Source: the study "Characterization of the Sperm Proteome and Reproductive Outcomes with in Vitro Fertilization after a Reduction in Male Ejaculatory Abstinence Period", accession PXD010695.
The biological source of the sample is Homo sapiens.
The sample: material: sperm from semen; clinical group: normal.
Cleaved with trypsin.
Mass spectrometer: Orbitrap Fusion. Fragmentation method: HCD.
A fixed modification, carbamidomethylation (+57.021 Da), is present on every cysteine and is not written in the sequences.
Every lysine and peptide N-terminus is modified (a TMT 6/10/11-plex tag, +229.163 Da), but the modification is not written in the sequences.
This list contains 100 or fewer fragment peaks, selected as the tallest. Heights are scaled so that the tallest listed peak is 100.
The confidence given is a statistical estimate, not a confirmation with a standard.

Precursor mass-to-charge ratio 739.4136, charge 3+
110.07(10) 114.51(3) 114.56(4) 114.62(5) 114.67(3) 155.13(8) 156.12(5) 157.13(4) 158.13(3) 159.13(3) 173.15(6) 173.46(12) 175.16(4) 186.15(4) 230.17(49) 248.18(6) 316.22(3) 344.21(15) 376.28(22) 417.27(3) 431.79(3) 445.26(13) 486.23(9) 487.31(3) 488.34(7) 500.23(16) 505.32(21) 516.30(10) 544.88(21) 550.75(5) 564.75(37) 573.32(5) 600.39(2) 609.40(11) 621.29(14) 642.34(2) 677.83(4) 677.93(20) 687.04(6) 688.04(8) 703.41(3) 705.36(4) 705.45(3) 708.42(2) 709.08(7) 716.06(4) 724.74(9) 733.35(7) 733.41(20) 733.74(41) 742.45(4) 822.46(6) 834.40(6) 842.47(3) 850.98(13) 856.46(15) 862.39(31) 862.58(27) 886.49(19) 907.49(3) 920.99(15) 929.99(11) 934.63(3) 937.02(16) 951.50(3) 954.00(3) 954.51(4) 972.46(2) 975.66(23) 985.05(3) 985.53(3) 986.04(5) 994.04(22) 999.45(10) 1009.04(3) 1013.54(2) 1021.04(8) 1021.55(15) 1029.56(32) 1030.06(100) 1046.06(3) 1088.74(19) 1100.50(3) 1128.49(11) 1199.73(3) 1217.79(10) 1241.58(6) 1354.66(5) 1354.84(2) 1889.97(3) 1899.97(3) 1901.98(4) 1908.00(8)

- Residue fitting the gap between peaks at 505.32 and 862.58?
  Measured gap 357.26 versus residue mass 357.26: a match to lysine (K) with a TMT 6/10/11-plex tag.

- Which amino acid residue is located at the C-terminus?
  Residue: lysine (K).

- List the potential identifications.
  {"NTAGCEHELLKEK": "99%"}

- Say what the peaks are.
    376.28 y(1)
  505.32 y(2)
  862.58 y(3)
  431.79 y(3)(2+)
  975.66 y(4)
  488.34 y(4)(2+)
  1088.74 y(5)
  544.88 y(5)(2+)
  1217.79 y(6)
  609.40 y(6)(2+)
  1354.84 y(7)
  677.93 y(7)(2+)
  742.45 y(8)(2+)
  822.46 y(9)(2+)
  850.98 y(10)(2+)
  886.49 y(11)(2+)
  937.02 y(12)(2+)
  344.21 b(1)
  445.26 b(2)
  516.30 b(3)
  573.32 b(4)
  733.35 b(5)
  862.39 b(6)
  999.45 b(7)
  500.23 b(7)(2+)
  1128.49 b(8)
  564.75 b(8)(2+)
  1241.58 b(9)
  621.29 b(9)(2+)
  1354.66 b(10)
  677.83 b(10)(2+)
  856.46 b(11)(2+)
  920.99 b(12)(2+)
  487.31 y(2)-18
  600.39 y(6)-18(2+)
  842.47 y(10)-17(2+)
  316.22 a(1)
  417.27 a(2)
  705.36 a(5)
  834.40 a(6)
  1100.50 a(8)
  733.41 parent-18(3+)
  733.74 parent-17(3+)
  110.07 Imm-H
  230.17 cleaved tag

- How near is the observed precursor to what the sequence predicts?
  The theoretical value, m/z 739.4153, yields a relative error of -2.2 ppm.